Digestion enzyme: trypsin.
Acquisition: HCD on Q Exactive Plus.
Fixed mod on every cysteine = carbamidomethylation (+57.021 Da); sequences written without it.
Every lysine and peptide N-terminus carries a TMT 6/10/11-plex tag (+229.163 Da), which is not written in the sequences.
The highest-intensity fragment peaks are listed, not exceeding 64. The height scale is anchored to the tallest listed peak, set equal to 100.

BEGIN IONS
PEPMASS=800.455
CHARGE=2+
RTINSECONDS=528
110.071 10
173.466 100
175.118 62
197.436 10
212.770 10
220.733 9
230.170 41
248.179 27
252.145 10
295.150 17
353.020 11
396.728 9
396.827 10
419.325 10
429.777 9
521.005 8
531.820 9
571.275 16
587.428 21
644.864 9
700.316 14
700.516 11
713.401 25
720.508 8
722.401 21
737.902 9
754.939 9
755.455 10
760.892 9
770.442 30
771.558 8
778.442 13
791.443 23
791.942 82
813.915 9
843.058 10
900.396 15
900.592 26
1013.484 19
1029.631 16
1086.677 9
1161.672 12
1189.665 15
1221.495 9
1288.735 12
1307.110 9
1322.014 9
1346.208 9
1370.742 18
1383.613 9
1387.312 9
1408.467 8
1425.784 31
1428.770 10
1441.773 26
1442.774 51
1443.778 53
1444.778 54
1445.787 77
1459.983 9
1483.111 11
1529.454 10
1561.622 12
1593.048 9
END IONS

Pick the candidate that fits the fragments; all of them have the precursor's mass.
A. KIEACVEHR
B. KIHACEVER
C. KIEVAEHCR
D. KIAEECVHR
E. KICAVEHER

(D)
A count of matched b and y ions gives 11 for A, 7 for B, 7 for C, 15 for D and 7 for E.

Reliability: almost certain, 99%
What each peak is: imm. H 110.071, y1 175.118, intact tag 230.170, y2-NH3 295.150, y4 571.275, b1 587.428, b7++ 644.864, y5 700.316, b2 700.516, b8++ 713.401, b3 771.558, prec-H2O++ 791.443, prec-NH3++ 791.942, y7 900.396, b4 900.592, y8 1013.484, b5 1029.631, a6 1161.672, b6 1189.665, b7 1288.735, b8 1425.784